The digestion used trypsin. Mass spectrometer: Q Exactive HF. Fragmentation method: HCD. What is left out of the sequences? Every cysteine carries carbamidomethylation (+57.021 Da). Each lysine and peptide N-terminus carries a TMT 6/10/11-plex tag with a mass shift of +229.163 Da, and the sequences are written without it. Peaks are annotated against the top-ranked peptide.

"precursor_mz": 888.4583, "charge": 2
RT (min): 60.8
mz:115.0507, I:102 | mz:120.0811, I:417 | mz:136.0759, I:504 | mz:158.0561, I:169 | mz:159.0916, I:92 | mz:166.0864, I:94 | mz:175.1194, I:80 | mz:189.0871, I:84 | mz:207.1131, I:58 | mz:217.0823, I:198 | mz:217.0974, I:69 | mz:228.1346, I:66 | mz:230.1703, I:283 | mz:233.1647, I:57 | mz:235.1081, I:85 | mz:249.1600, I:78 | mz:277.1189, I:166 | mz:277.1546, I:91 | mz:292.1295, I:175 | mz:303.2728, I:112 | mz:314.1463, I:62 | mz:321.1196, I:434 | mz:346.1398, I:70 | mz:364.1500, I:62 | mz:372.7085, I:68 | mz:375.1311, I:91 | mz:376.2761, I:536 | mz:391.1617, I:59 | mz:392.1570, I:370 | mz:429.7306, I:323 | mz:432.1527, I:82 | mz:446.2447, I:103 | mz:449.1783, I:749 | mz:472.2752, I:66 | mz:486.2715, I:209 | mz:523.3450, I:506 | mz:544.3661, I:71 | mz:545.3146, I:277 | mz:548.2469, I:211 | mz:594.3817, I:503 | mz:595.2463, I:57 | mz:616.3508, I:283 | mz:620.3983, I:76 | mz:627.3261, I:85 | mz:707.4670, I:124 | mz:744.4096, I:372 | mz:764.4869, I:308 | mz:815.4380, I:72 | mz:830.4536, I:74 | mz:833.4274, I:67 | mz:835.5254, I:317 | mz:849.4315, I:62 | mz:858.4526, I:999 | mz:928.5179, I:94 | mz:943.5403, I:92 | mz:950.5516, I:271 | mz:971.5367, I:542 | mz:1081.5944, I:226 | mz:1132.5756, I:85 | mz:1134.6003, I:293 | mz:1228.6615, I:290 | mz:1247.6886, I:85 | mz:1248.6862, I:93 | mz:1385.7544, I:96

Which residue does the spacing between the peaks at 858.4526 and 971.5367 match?
Spacing 113.0841 -> leucine or isoleucine (L/I), residue mass 113.0841.

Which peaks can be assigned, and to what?
b6 858.4526, b7 971.5367, immonium Y 136.0759, immonium F 120.0811, b5 744.4096, b8 1134.6003, intact tag 230.1703, b4 616.3508, b3 545.3146, y2-18 277.1189, b2 446.2447, y1 166.0864, b9 isotope 1248.6862, a7 943.5403, b9 1247.6886, a6 830.4536, internal AQN 314.1463, y3-18 364.1500

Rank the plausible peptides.
1. DTVAQNIYLFSEF: very strong, 99%